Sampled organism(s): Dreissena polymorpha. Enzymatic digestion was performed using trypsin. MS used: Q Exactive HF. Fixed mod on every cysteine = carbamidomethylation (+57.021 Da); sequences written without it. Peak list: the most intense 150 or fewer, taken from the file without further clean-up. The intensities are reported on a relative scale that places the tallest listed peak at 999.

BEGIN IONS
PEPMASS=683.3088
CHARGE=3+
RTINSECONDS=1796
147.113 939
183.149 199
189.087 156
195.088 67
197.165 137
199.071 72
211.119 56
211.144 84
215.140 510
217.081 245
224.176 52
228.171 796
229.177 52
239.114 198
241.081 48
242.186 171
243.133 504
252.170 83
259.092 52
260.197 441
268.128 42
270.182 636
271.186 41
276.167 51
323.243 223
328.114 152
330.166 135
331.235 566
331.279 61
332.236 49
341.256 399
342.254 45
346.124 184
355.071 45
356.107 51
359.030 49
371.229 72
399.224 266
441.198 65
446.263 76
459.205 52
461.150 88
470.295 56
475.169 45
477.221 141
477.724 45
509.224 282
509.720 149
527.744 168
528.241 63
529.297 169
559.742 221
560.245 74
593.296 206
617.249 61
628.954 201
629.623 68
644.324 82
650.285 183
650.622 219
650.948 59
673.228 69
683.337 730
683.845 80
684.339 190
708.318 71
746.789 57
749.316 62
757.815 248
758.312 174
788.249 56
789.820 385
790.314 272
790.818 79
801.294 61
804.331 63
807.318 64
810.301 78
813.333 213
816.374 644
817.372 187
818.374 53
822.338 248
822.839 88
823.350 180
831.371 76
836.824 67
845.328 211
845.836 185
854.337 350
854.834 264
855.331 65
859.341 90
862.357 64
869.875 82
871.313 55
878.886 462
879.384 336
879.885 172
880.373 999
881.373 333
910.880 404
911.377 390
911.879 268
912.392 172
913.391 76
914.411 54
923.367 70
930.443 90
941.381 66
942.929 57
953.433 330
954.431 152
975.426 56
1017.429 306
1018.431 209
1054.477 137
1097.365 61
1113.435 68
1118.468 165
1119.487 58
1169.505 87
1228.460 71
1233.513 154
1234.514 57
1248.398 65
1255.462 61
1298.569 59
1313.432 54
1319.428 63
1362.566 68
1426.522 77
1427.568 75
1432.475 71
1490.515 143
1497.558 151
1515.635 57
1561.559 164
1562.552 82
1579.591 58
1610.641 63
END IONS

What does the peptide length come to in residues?
Its length is 18 residues.

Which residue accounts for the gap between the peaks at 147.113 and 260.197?
The peaks are 113.084 apart, matching leucine or isoleucine (L/I) with residue mass 113.084.

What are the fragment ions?
147.113 = y1+ +K, 260.197 = y2+ +L, 331.235 = y3+ +A, 446.263 = y4+ +D, 593.296 = y5+ +M(+15.99), 708.318 = y6+ +D, 880.373 = y8+ +GD, 1017.429 = y9+ +H, 509.224 = y9++, 1118.468 = y10+ +T, 559.742 = y10++, 1233.513 = y11+ +D, 617.249 = y11++, 1362.566 = y12+ +E, 789.820 = y14++ +SQ(+0.98), 854.337 = y15++ +E, 910.880 = y16++ +L, 650.285 = y17+++ +K, 228.171 = b2+ +VK, 341.256 = b3+ +L, 470.295 = b4+ +E, 930.443 = b8+, 859.341 = b15++, 242.186 = y2-H2O+, 529.297 = y5-CH4SO+, 644.324 = y6-CH4SO+, 816.374 = y8-CH4SO+, 862.357 = y8-H2O+, 953.433 = y9-CH4SO+, 477.221 = y9-CH4SO++, 1054.477 = y10-CH4SO+, 527.744 = y10-CH4SO++, 1169.505 = y11-CH4SO+, 757.815 = y14-CH4SO++, 822.338 = y15-CH4SO++, 845.328 = y15-H2O++, 878.886 = y16-CH4SO++, 211.144 = b2-NH3+, 323.243 = b3-H2O+, 189.087 = internal ES-CO, 195.088 = internal HG, 199.071 = internal ES-H2O, 211.119 = internal TH-CO, 215.140 = internal LE-CO, 217.081 = internal ES, 239.114 = internal TH, 241.081 = internal Q(+0.98)E-H2O, 243.133 = internal LE, 259.092 = internal Q(+0.98)E, 328.114 = internal ESQ(+0.98)-H2O, 330.166 = internal LES, 346.124 = internal ESQ(+0.98), 371.229 = internal KLE, 461.150 = internal SQ(+0.98)ED, 475.169 = internal ESQ(+0.98)E, 229.177 = b2+ M+1, 332.236 = y3+ M+1, 477.724 = y9-CH4SO++ M+1, 528.241 = y10-CH4SO++ M+1, 560.245 = y10++ M+1, 650.622 = y17+++ M+1, 758.312 = y14-CH4SO++ M+1, 817.372 = y8-CH4SO+ M+1, 818.374 = y8-CH4SO+ M+2, 822.839 = y15-CH4SO++ M+1, 845.836 = y15-H2O++ M+1, 854.834 = y15++ M+1, 855.331 = y15++ M+2, 879.384 = y16-CH4SO++ M+1, 879.885 = y16-CH4SO++ M+2, 881.373 = y8+ M+1, 911.377 = y16++ M+1, 911.879 = y16++ M+2, 954.431 = y9-CH4SO+ M+1, 1018.431 = y9+ M+1, 1234.514 = y11+ M+1

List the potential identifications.
  VKLESQ(+0.98)EDTHGDDM(+15.99)DALK: 0.95